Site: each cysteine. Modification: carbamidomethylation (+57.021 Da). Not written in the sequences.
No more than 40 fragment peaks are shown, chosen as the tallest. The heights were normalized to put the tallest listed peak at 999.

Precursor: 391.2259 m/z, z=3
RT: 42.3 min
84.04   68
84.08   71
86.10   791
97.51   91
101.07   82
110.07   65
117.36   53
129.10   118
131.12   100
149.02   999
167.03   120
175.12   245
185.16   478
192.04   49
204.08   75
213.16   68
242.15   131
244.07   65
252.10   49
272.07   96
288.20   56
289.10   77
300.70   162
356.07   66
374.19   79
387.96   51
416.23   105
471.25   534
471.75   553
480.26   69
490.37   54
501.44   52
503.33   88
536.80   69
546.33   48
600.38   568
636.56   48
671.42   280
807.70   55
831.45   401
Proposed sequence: VLQCAPSKLR
Chance of being right: 0.99
PTMs: only the fixed ones
Molecular formula: C50H90N16O14S
Theoretical neutral mass: 1170.6543 Da
Matched intensity: 68%
Backbone bonds with an ion: 8 of 9
Assignments: immonium L/I at 86.10 | y5 at 600.38 | y8-17^2 at 471.75 | y8-18^2 at 471.25 | a2 at 185.16 | y7 at 831.45 | y6 at 671.42 | y1 at 175.12 | y5^2 at 300.70 | internal-LQ at 242.15 | y7^2 at 416.23 | y4 at 503.33 | immonium Q at 101.07 | internal-QC at 289.10 | immonium K-17 at 84.08 | y8^2 at 480.26 | y9^2 at 536.80 | immonium Q-17 at 84.04 | b2 at 213.16 | y2 at 288.20

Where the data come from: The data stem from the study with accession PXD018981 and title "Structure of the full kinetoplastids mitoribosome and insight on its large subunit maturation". The study's record names Leishmania tarentolae and Trypanosoma cruzi cruzi. Proteolysis was carried out with trypsin. MS/MS acquired on Q Exactive.